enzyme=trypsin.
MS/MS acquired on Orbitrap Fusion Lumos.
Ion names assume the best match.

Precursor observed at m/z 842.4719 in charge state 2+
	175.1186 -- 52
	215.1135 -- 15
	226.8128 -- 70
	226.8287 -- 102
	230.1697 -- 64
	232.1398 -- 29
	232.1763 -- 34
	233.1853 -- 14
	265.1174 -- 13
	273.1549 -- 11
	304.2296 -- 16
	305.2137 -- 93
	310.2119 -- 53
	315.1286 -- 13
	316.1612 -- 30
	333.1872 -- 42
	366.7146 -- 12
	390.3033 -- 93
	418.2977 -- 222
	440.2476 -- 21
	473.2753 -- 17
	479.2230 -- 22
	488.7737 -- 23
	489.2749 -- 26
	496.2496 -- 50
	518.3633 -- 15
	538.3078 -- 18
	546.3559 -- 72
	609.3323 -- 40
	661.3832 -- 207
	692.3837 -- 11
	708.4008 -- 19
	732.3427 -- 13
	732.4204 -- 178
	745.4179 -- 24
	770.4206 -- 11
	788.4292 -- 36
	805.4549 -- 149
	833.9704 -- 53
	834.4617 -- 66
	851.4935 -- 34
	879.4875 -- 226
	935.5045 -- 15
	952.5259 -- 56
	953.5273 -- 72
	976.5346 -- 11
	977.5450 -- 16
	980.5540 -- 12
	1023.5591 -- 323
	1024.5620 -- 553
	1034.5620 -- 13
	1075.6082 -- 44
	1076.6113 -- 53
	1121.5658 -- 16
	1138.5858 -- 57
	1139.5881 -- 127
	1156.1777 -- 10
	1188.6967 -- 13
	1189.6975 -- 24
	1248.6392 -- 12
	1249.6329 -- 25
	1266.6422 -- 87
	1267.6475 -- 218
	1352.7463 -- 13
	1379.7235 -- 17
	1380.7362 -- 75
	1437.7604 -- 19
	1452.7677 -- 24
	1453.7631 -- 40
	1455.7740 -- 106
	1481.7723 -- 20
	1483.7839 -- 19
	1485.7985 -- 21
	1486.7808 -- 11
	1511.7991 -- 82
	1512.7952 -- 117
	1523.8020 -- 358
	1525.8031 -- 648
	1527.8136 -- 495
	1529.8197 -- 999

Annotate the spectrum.
y1 (175.1186) | y2 (232.1398) | y3 (333.1872) | y4 (496.2496) | y5 (609.3323) | y6 (708.4008) | y7 (805.4549) | y8 (952.5259) | y9 (1023.5591) | y10 (1138.5858) | y11 (1266.6422) | b1 (418.2977) | b2 (546.3559) | b3 (661.3832) | b4 (732.4204) | b5 (879.4875) | b6 (976.5346) | b7 (1075.6082) | b8 (1188.6967) | y2-NH3 (215.1135) | y3-NH3 (316.1612) | y4-NH3 (479.2230) | y7-NH3 (788.4292) | y8-NH3 (935.5045) | y10-NH3 (1121.5658) | y11-H2O (1248.6392) | a1 (390.3033) | a2 (518.3633) | a5 (851.4935) | int. PVL (310.2119) | int. QDA (315.1286) | int. PVLY (473.2753) | cleaved tag (305.2137) | b7 M+1 (1076.6113)

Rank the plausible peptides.
[TMTpro]-LQDAFPVLYTGR (confidence 0.99)

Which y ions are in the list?
y1, y2, y3, y4, y5, y6, y7, y8, y9, y10 and y11.